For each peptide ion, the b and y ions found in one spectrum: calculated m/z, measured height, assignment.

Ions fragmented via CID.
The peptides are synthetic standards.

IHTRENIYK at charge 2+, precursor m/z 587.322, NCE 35
```
864.469(100) "b7"
1027.532(69) "b8"
530.780(68) "y8++"
514.270(58) "b8++"
432.738(48) "b7++"
923.495(47) "y7"
310.176(34) "y2"
251.150(24) "b2"
537.303(17) "y4"
423.260(16) "y3"
751.385(16) "b6"
376.196(15) "b6++"
637.342(14) "b5"
822.447(9) "y6"
508.299(7) "b4"
666.346(5) "y5"
352.198(4) "b3"
462.251(3) "y7++"
1060.553(1) "y8"
269.155(1) "y4++"
```

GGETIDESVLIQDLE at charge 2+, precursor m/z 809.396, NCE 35
```
1114.563(100) "b11"
504.230(61) "y4"
730.398(48) "y6"
1160.568(47) "y10"
888.395(33) "b9"
617.314(27) "y5"
1001.479(26) "b10"
916.499(18) "y8"
458.225(17) "b5"
1242.621(15) "b12"
702.294(15) "b7"
1357.648(9) "b13"
829.467(7) "y7"
789.326(6) "b8"
376.171(5) "y3"
1045.541(5) "y9"
1470.732(5) "b14"
573.251(4) "b6"
1374.700(3) "y12"
261.145(2) "y2"
1273.652(2) "y11"
345.140(1) "b4"
244.093(1) "b3"
```

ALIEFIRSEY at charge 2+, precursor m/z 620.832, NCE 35
```
1059.583(100) "b9"
530.295(92) "b9++"
814.409(78) "y6"
554.257(77) "y4"
528.772(77) "y8++"
943.452(69) "y7"
843.509(60) "b7"
667.341(58) "y5"
687.408(46) "b6"
574.324(41) "b5"
1056.536(31) "y8"
427.255(25) "b4"
298.213(21) "b3"
398.156(15) "y3"
182.081(14) "y1"
930.541(13) "b8"
422.258(9) "b7++"
185.128(7) "b2"
465.774(4) "b8++"
585.314(3) "y9++"
311.124(2) "y2"
472.230(1) "y7++"
334.174(1) "y5++"
1169.620(1) "y9"
```

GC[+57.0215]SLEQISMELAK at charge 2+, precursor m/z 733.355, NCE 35
```
678.349(100) "y6"
919.492(52) "y8"
591.317(51) "y5"
791.433(49) "y7"
1048.534(48) "y9"
1248.560(40) "b11"
1248.650(40) "y11"
788.361(38) "b7"
460.250(29) "y8++"
460.277(29) "y4"
875.393(25) "b8"
675.277(24) "b6"
1135.476(22) "b10"
1319.597(21) "b12"
1006.433(19) "b9"
624.829(15) "y11++"
1161.618(15) "y10"
547.218(12) "b5"
331.234(11) "y3"
524.771(6) "y9++"
418.175(5) "b4"
218.059(4) "b2"
218.150(4) "y2"
305.091(4) "b3"
581.313(4) "y10++"
396.220(1) "y7++"
```

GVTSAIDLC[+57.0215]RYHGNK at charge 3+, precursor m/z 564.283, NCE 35
```
767.875(100) "y13++"
717.351(64) "y12++"
673.835(36) "y11++"
638.317(35) "y10++"
581.775(9) "y9++"
524.261(8) "y8++"
258.145(4) "b3"
772.867(4) "b14++"
687.335(4) "b12++"
416.214(3) "b5"
537.274(2) "b10++"
529.298(2) "b6"
715.846(2) "b13++"
644.325(1) "b7"
467.719(1) "y7++"
455.236(1) "y4"
318.177(1) "y3"
345.177(1) "b4"
757.409(1) "b8"
261.156(1) "y2"
228.122(1) "y4++"
387.704(1) "y6++"
817.409(1) "y14++"
618.299(1) "y5"
917.440(1) "b9"
1047.515(1) "y8"
774.401(1) "y6"
1236.604(1) "b11"
1073.541(1) "b10"
934.431(1) "y7"
```

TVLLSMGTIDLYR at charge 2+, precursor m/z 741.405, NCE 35
```
837.446(100) "y7"
1055.519(74) "y9"
566.293(48) "y4"
641.347(48) "y11++"
968.487(39) "y8"
514.324(23) "b5"
780.425(22) "y6"
1168.603(22) "y10"
314.207(21) "b3"
645.364(19) "b6"
679.377(19) "y5"
338.182(15) "y2"
427.292(14) "b4"
1281.687(13) "y11"
451.266(11) "y3"
916.517(9) "b9"
702.385(8) "b7"
1144.628(7) "b11"
1031.544(6) "b10"
803.433(6) "b8"
1307.692(5) "b12"
584.805(4) "y10++"
528.263(2) "y9++"
690.881(1) "y12++"
419.227(1) "y7++"
```

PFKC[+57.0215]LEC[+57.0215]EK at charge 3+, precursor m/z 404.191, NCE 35
```
557.257(100) "y8++"
483.723(33) "y7++"
436.186(29) "y3"
565.229(24) "y4"
838.343(22) "y6"
533.254(13) "b4"
678.313(13) "y5"
276.155(11) "y2"
468.209(9) "b7++"
373.223(9) "b3"
532.731(9) "b8++"
388.194(8) "b6++"
245.128(8) "b2"
323.673(8) "b5++"
147.113(6) "y1"
419.675(6) "y6++"
267.131(5) "b4++"
775.381(3) "b6"
218.597(3) "y3++"
646.338(2) "b5"
339.660(2) "y5++"
935.411(1) "b7"
187.115(1) "b3++"
283.118(1) "y4++"
966.438(1) "y7"
```

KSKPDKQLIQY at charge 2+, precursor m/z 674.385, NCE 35
```
583.848(100) "b10++"
1038.631(66) "b9"
1004.541(37) "y8"
610.338(19) "y10++"
556.309(18) "b5"
925.547(17) "b8"
566.822(16) "y9++"
792.461(15) "y6"
519.819(13) "b9++"
310.140(13) "y2"
344.229(9) "b3"
1219.668(7) "y10"
216.134(6) "b2"
684.404(5) "b6"
812.462(5) "b7"
1132.636(5) "y9"
423.224(4) "y3"
907.488(4) "y7"
463.277(3) "b8++"
536.308(3) "y4"
502.774(2) "y8++"
454.248(2) "y7++"
441.282(1) "b4"
1166.689(1) "b10"
```